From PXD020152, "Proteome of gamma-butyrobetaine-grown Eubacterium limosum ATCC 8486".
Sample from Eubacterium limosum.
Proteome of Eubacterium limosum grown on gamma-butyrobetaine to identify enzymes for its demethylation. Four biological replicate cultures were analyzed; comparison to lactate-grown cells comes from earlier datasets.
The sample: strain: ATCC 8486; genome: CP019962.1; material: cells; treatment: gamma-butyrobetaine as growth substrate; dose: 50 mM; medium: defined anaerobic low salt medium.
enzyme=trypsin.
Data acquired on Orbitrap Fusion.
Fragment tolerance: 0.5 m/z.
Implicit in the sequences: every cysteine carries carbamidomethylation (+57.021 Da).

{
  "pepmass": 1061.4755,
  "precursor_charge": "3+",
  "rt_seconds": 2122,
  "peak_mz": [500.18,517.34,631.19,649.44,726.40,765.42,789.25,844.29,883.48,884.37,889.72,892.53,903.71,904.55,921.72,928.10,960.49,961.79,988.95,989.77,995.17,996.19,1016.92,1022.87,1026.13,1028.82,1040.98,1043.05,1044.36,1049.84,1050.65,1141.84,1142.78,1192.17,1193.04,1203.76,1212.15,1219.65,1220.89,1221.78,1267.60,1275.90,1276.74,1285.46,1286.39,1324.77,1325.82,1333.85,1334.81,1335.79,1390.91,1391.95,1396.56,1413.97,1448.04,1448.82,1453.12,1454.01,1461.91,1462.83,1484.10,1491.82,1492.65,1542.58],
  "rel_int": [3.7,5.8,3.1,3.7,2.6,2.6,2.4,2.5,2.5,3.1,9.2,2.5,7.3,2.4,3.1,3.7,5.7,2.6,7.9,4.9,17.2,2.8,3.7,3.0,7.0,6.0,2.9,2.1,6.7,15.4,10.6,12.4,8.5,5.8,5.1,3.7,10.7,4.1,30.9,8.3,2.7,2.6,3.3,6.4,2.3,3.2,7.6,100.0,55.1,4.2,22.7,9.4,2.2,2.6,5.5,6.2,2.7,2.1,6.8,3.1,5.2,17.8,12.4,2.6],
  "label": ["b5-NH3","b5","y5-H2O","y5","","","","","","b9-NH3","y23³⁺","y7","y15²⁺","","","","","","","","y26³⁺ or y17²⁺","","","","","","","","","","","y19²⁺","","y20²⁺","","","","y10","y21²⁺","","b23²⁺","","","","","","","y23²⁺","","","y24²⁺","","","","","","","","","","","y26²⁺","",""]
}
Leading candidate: VTSDNPEGTYEALTQYGHDLVQDCIDNK (confidence 99%)
Modified residues: only the fixed ones
Formula: C134H204N36O52S
Intensity explained: 47%
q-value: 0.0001
Order not fixed by the main ion series: V1-T2, S3-D4, P6-E7, Y10-L13, T14-H18, D19-V21, Q22-D23, C24-K28